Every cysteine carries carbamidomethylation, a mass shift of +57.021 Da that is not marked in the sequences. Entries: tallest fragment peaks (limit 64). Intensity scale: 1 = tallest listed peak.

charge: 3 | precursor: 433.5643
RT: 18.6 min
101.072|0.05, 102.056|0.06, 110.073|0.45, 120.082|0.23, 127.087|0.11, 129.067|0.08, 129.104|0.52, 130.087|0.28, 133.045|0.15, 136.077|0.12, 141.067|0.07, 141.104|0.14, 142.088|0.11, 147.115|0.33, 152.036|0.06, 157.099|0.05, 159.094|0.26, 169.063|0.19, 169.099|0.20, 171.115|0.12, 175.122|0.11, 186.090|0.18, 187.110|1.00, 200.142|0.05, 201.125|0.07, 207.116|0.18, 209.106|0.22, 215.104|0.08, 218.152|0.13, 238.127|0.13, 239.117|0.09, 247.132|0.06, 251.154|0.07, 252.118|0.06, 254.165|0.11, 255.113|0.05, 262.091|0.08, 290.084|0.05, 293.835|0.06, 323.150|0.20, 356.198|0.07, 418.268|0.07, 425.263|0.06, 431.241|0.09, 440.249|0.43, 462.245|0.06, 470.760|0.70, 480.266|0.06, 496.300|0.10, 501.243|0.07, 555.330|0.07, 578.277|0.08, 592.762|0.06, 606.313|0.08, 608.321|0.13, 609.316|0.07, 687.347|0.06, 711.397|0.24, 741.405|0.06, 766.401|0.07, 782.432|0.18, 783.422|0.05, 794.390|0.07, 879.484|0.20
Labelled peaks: 110.073 (immonium H), 440.249 (y8^2+), 711.397 (y6), 120.082 (immonium F), 879.484 (y8), 169.063 (b2-17), 782.432 (y7), 186.090 (b2), 175.122 (y1), 496.300 (y4), 431.241 (y8-18^2+), 356.198 (y6^2+), 425.263 (y3), 101.072 (immonium Q), 255.113 (b3-18)
Peptide: GQSFPASQAHLR (confident)
Theoretical neutral mass: 1297.6527 Da
Bond coverage: 7 of 11
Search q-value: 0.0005
Organism: Bos taurus
Measured neutral mass: 1297.671 Da

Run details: Source species: Homo sapiens. Sample conditions: strain: HK-2; material: cells; treatment: sodium oxalate. The protease here was trypsin. Precursors were fragmented using HCD; instrument: Q Exactive.